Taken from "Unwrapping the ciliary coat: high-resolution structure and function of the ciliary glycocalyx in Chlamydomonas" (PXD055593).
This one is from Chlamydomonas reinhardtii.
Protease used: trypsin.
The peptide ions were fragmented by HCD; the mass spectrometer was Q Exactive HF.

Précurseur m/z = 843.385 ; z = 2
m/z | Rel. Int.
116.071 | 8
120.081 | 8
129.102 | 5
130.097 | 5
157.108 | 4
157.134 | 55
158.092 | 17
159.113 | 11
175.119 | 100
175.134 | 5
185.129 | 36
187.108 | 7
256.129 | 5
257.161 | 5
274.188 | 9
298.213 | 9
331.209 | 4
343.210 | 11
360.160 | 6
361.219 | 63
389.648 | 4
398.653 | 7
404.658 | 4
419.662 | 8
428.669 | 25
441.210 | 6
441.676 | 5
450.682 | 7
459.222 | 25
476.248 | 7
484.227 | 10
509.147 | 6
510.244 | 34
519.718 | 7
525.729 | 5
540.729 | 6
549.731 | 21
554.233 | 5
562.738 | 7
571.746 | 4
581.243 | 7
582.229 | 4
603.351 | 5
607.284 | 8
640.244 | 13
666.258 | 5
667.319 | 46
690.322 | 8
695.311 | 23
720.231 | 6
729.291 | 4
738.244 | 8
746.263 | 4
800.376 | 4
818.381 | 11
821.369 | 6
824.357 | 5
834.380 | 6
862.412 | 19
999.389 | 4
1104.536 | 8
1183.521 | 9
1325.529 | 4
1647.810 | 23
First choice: AILMDLEPGTMDSVR and a calcium ion in place of two protons (+37.947 Da), position not fixed by the fragments
Estimated confidence: 0.90
Precursor neutral mass: 1684.755 Da
Fragment annotation: 175.12 = y1+, 274.19 = y2+, 361.22 = y3+, 476.25 = y4+, 607.28 = y5+, 862.41 = y8+, 1104.54 = y10+, 185.13 = b2+, 298.21 = b3+, 582.23 = b5+, 695.31 = b6+, 824.36 = b7+, 1325.53 = b12+, 157.11 = y1-H2O+, 158.09 = y1-NH3+, 257.16 = y2-NH3+, 343.21 = y3-H2O+, 459.22 = y4-NH3+, 690.32 = y6-H2O+, 157.13 = a2+, 554.23 = a5+, 667.32 = a6+, 834.38 = parent-H2O++, 159.11 = internal-SV-CO, 187.11 = internal-SV, 256.13 = internal-PGT